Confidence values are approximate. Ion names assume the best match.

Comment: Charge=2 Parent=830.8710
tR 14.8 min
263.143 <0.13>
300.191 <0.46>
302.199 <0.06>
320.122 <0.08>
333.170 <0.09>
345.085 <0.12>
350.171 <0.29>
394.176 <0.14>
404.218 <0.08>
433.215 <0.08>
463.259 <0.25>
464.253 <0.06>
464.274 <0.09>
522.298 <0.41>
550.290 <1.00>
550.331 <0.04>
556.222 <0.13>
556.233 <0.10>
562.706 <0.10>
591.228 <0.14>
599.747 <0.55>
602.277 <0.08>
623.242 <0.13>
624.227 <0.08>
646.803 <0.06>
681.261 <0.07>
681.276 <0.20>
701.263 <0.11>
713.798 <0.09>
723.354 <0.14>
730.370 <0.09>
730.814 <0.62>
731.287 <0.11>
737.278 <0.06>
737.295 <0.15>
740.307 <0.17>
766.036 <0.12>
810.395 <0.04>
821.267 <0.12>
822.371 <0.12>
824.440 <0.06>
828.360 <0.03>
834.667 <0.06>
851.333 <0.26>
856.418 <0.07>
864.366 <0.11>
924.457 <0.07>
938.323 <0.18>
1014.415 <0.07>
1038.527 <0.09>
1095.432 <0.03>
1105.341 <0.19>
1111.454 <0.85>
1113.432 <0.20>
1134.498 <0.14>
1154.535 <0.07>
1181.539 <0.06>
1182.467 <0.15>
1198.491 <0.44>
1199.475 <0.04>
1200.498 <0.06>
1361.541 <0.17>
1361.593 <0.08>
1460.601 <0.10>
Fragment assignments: [(394.18, "y3"), (623.24, "y5"), (737.30, "y6"), (851.33, "y7"), (1111.45, "y9"), (556.22, "y9^2+"), (1198.49, "y10"), (599.75, "y10^2+"), (1361.54, "y11"), (681.28, "y11^2+"), (1460.60, "y12"), (730.81, "y12^2+"), (300.19, "b3"), (463.26, "b4"), (550.29, "b5"), (810.40, "b7"), (924.46, "b8"), (591.23, "y10-NH3^2+"), (350.17, "int(VYS)")]
Top hit: SIVYSPYNNDNSC(+57.02)K, very high
Mods: carbamidomethylation on C13
Elemental formula: C70H105N19O26S
Monoisotopic mass: 1659.7199 Da
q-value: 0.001
Residues whose order the peaks leave open: S1-I2, P6-Y7, D10-N11, S12-K14

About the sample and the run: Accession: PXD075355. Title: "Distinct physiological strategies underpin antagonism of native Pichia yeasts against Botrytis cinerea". The study's record names Pichia kudriavzevii and Pichia kluyveri. Conditions of this sample: material: cells from culture; treatment: mono-culture. The protease used was trypsin. The instrument was timsTOF Pro.